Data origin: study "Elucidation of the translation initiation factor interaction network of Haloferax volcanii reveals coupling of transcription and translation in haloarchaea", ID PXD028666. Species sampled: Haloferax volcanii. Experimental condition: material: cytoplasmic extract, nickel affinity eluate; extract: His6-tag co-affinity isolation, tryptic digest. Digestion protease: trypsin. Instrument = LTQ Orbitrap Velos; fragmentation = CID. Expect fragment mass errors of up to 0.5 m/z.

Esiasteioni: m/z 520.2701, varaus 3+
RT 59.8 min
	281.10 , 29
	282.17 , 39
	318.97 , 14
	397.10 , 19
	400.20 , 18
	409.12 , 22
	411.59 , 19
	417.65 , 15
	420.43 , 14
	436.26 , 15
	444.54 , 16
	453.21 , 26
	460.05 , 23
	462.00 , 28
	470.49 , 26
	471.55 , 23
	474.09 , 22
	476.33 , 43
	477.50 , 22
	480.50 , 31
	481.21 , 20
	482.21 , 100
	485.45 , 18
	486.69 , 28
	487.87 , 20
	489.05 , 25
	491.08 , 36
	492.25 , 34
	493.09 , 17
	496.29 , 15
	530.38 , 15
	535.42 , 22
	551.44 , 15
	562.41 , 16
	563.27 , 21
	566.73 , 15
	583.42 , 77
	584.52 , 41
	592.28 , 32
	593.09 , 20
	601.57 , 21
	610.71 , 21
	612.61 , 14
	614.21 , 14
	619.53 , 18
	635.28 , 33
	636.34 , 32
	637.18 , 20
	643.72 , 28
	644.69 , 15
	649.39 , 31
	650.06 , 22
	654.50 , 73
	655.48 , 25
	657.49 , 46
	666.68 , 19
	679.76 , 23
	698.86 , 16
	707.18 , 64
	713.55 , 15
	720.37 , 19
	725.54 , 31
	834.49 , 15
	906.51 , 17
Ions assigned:
y_13^3 482.21
y_5 583.42
y_6 654.50
b_13^2 707.18
b_12^2 657.49
y_7 725.54
b_8^2 453.21
b_9^2 489.05
y_6 13C 655.48
b_6 720.37
y_4 496.29
b_4-H2O 530.38
b_7 834.49
y_8^2 420.43
Candidate sequences:
1) DFREATNAASHLVK	very strong, 99%
Elemental formula: C67H107N21O22
Bond coverage: 8 of 13
Species: Haloferax volcanii
Precursor neutral mass: 1557.788 Da